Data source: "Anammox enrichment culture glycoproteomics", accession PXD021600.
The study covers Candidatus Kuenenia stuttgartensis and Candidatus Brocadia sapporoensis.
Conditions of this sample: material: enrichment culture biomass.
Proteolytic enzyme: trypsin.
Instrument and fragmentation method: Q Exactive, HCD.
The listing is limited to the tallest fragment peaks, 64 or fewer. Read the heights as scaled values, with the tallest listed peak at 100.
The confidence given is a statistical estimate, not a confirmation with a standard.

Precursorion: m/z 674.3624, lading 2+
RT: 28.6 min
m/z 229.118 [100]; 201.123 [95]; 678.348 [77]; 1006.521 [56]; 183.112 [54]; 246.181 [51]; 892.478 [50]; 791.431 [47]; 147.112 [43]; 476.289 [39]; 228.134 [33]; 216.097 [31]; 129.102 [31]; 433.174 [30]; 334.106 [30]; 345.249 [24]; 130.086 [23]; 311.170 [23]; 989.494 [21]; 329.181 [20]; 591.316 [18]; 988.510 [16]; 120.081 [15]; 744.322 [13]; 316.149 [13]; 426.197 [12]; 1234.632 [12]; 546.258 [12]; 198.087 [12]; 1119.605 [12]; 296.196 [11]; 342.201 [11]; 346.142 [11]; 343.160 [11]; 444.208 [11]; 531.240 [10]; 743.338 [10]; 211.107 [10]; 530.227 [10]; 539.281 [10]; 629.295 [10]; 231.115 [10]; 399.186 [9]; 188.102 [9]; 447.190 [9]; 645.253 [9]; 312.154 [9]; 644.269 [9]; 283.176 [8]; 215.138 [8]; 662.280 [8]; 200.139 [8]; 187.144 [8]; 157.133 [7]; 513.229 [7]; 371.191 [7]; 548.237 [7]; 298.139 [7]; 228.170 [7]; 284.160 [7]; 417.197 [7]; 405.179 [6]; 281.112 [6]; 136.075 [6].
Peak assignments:
mz,ion
147.112,y(1)
246.181,y(2)
345.249,y(3)
476.289,y(4)
591.316,y(5)
678.348,y(6)
791.431,y(7)
892.478,y(8)
1006.521,y(9)
1119.605,y(10)
1234.632,y(11)
229.118,b(2)
342.201,b(3)
129.102,y(1)-H2O
130.086,y(1)-NH3
228.170,y(2)-H2O
988.510,y(9)-H2O
989.494,y(9)-NH3
211.107,b(2)-H2O
539.281,b(5)-H2O
201.123,a(2)
187.144,internal TL-CO
188.102,internal NT-CO
198.087,internal NT-H2O
200.139,internal IN-CO
215.138,internal TL
216.097,internal NT
228.134,internal IN
231.115,internal MV
298.139,internal LSD-H2O
311.170,internal INT-H2O
316.149,internal LSD
329.181,internal INT
334.106,internal SDM
343.160,internal DIN
346.142,internal DMV
417.197,internal TLSD
433.174,internal SDMV
444.208,internal DINT
447.190,internal LSDM
Potential peptides:
1. LDINTLSDMVVK (0.99)
Modifications: none
Formula: C58H102N14O20S
Bonds covered: 11 of 11
Residues whose order the peaks leave open: none